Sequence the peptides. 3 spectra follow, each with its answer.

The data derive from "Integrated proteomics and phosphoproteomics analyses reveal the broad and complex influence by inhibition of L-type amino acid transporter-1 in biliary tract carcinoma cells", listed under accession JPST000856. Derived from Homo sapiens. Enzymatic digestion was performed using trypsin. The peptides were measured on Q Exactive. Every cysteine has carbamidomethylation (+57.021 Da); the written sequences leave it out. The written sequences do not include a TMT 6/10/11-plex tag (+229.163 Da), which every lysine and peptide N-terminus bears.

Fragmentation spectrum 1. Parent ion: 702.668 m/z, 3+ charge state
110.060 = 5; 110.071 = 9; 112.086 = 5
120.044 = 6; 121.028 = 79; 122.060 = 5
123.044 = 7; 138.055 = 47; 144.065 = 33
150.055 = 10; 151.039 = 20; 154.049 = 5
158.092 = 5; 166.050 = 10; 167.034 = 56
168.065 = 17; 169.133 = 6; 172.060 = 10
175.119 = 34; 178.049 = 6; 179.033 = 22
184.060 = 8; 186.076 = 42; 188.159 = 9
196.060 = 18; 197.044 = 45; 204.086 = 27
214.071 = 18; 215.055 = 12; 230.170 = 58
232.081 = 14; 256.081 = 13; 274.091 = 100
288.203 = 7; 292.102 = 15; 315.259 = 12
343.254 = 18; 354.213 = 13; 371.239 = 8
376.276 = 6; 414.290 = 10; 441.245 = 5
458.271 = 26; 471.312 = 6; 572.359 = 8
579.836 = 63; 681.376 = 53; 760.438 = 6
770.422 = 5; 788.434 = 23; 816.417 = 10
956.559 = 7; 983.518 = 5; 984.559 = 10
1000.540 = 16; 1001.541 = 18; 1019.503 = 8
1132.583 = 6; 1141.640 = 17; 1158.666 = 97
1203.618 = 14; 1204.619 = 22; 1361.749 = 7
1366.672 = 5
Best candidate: LAGTESPVR with O-linked sugar of composition HexNAc1Hex1NeuAc2 (+947.323 Da); the site is not settled - 90%
Labelled peaks: Imm-R-NH3 = 112.086, ox HexNAc fragment = 138.055, ox HexNAc fragment = 144.065, y1-NH3 = 158.092, ox HexNAc-2H2O = 168.065, y1 = 175.119, ox HexNAc-H2O = 186.076, ox HexNAc = 204.086, cleaved tag = 230.170, ox NeuAc-H2O = 274.091, ox NeuAc = 292.102, a1 = 315.259, b1 = 343.254, y3-NH3 = 354.213, y3 = 371.239, b2 = 414.290, y4-NH3 = 441.245, y4 = 458.271, b3 = 471.312, b4 = 572.359, Y0^2+ = 579.836, Y1^2+ = 681.376, a6 = 760.438, b6-H2O = 770.422, b6 = 788.434, y8 = 816.417, a8 = 956.559, b8 = 984.559, Y0 = 1158.666, Y1 = 1361.749

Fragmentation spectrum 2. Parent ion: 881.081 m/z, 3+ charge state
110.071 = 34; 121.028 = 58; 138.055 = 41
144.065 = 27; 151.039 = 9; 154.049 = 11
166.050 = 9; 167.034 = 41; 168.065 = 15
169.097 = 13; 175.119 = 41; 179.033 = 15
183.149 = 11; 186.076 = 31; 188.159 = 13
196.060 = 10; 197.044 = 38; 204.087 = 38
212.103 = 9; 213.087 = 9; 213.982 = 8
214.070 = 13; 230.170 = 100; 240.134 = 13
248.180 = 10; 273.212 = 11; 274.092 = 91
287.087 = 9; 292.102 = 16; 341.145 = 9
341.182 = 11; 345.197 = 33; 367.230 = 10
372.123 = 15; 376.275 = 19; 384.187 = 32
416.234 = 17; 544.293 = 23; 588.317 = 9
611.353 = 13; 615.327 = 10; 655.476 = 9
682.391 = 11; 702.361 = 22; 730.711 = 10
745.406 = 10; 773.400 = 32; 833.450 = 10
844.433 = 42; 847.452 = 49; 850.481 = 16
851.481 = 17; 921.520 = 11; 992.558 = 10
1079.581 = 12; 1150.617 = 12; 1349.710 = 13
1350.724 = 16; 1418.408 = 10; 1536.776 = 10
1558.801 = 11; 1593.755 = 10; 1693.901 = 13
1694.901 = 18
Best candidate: DAQAS(+947.32)AAPAAPLPER - 90%
Share of listed intensity explained: 66%
Cleavages seen: 10 of 14
Protein: Equilibrative nucleoside transporter 1 (SLC29A1, Q99808)
Labelled peaks: ox HexNAc fragment = 138.055, ox HexNAc fragment = 144.065, ox HexNAc-2H2O = 168.065, int AP = 169.097, y1 = 175.119, ox HexNAc-H2O = 186.076, ox HexNAc = 204.087, cleaved tag = 230.170, int AAP = 240.134, ox NeuAc-H2O = 274.092, ox NeuAc = 292.102, b1 = 345.197, y3-NH3 = 384.187, b2 = 416.234, b3 = 544.293, y5 = 611.353, b4 = 615.327, y6 = 682.391, b5 = 702.361, a6 = 745.406, b6 = 773.400, y8-NH3 = 833.450, b7 = 844.433, Y0^2+ = 847.452, y8 = 850.481, y8 iso1 = 851.481, y9 = 921.520, y10 = 992.558, y11 = 1079.581, y12 = 1150.617, y14 = 1349.710, y14 iso1 = 1350.724, Y0 = 1693.901, Y0 iso1 = 1694.901

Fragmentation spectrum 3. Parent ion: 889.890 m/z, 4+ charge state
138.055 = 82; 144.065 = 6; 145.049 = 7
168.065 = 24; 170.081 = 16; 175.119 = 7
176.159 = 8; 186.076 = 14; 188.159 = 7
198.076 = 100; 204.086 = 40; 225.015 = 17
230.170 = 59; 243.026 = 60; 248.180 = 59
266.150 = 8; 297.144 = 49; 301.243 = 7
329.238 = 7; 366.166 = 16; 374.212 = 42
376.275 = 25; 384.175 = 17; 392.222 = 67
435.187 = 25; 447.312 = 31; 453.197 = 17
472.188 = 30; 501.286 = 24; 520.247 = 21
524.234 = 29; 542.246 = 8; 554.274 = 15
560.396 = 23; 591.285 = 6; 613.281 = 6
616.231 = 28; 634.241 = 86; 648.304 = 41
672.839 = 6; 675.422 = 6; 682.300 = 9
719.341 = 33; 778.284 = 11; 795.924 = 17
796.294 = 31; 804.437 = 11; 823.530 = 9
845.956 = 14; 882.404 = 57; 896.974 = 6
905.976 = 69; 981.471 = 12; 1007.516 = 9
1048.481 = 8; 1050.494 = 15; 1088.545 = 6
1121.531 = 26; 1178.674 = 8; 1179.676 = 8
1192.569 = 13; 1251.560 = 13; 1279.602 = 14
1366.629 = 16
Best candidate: VNETEMDIAK with an N-glycan of about 1947 Da, composition not settled, taking the precursor as the M+2 isotope peak - 90%
Labelled peaks: ox HexNAc fragment = 138.055, ox HexNAc fragment = 144.065, ox HexNAc-2H2O = 168.065, ox HexNAc-H2O = 186.076, ox HexNAc = 204.086, cleaved tag = 230.170, a1 = 301.243, b1 = 329.238, y1 = 376.275, y2 = 447.312, y3 = 560.396, y4 = 675.422, Y0^2+ = 804.437, Y1^2+ = 905.976, Y2^2+ = 1007.516, b7 = 1048.481, Y3^2+ = 1088.545